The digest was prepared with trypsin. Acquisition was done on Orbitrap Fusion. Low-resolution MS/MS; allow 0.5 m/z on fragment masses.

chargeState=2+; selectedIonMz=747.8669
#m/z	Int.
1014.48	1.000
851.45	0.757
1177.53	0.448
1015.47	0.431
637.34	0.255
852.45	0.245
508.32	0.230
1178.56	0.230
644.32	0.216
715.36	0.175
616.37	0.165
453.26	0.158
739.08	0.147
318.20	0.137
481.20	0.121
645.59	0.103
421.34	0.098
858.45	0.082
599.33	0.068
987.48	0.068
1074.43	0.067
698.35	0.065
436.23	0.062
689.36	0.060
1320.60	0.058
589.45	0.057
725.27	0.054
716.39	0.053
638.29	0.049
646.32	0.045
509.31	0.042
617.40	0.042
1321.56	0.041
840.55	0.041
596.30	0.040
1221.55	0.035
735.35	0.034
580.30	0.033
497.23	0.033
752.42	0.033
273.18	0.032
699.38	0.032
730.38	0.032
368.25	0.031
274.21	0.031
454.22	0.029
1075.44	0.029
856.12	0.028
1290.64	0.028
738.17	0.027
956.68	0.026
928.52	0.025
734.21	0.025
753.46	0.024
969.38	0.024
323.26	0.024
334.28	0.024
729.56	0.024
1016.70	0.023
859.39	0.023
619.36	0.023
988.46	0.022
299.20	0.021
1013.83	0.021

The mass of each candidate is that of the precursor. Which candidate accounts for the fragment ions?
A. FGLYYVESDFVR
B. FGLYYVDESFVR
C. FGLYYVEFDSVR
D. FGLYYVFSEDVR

Best fit: B

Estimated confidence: secure, 99%
Ion assignments: y2 (274.21); b3 (318.20); y3 (421.34); a4 (453.26); b4 (481.20); y4 (508.32); y4 13C (509.31); y9(2+) (589.45); a5 (616.37); y5-18 (619.36); y5 (637.34); y5 13C (638.29); b5 (644.32); a6 (715.36); y6-17 (735.35); prec-18(2+) (739.08); y6 (752.42); b7-18 (840.55); y7 (851.45); y7 13C (852.45); b7 (858.45); b7 13C (859.39); b8-18 (969.38); b8 (987.48); b8 13C (988.46); y8 (1014.48); y8 13C (1015.47); b9 (1074.43); b9 13C (1075.44); y9 (1177.53); y9 13C (1178.56); b10 (1221.55); y10 (1290.64); b11 (1320.60); b11 13C (1321.56)